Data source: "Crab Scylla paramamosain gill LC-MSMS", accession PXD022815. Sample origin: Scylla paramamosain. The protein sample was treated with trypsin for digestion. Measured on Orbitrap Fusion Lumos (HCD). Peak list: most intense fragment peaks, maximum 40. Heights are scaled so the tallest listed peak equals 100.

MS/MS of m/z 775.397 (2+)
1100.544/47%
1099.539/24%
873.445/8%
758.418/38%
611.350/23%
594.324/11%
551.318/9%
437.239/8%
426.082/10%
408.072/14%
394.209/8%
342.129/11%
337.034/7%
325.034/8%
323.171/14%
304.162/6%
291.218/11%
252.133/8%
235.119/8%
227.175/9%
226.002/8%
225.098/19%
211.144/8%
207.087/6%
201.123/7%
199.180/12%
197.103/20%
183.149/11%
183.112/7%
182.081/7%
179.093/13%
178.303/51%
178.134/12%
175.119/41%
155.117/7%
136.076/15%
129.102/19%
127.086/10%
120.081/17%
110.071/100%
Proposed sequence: ILSHPEDFPPIER (high, 90%)
Formula: C71H108N18O21
Bonds covered: 7 of 12
Source protein: NADH dehydrogenase [ubiquinone] 1 subunit C2 (O3P69_017206, A0AAW0TZ57)
Location: 95-107
Measured neutral mass: 1548.779 Da
Assignments: {"y1": 175.12, "y2": 304.16, "y5": 611.35, "y6": 758.42, "y7": 873.45, "y9": 1099.54, "b2": 227.18, "y5-NH3": 594.32, "a2": 199.18, "internal-LS-H2O": 183.11, "internal-PI-CO": 183.15, "internal-SH-CO": 197.10, "internal-LS": 201.12, "internal-SH-H2O": 207.09, "internal-PI": 211.14, "internal-SH": 225.10, "internal-HP": 235.12, "internal-PED": 342.13, "internal-PPIE": 437.24, "immonium H": 110.07, "immonium F": 120.08}